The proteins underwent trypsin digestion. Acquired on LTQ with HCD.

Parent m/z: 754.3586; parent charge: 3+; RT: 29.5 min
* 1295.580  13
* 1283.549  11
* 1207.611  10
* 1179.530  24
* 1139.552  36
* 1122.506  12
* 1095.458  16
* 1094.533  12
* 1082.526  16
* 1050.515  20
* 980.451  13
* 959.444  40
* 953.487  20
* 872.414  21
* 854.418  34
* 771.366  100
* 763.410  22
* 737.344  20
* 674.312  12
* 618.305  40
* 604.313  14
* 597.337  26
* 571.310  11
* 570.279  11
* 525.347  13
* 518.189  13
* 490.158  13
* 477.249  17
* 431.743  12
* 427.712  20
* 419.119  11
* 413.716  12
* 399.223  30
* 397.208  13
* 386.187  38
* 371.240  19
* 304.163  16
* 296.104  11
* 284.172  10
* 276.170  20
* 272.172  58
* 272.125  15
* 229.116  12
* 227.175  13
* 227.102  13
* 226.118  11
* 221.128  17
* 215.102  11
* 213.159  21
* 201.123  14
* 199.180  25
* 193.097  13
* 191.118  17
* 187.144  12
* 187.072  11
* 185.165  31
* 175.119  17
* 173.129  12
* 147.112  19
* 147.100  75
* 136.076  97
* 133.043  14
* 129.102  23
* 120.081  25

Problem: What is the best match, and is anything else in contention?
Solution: TLRPEPC(+57.02)VEGYSTPGGYSYK (prob. 0.99)

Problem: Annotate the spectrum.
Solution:
y1 147.112
y3 397.208
y6 674.312
y7 771.366
y7^2 386.187
y8 872.414
y9 959.444
y10 1122.506
y11 1179.530
b3 371.240
b5 597.337
b7 854.418
b7^2 427.712
b8 953.487
b8^2 477.249
b9 1082.526
b10 1139.552
b10^2 570.279
y1-H2O 129.102
y4-NH3^2 272.125
b13-NH3^2 737.344
a2 187.144
internal-EG 187.072
internal-VE-CO 201.123
internal-PE 227.102
internal-VE 229.116
imm. C(cam) 133.043
imm. Y 136.076

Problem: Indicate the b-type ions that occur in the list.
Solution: b3, b5, b7, b8, b9 and b10.

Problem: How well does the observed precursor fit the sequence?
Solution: The deviation from the calculated m/z of 754.3563 is +3.1 ppm.

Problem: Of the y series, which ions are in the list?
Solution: y1, y3, y6, y7, y8, y9, y10 and y11.

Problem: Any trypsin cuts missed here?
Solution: No.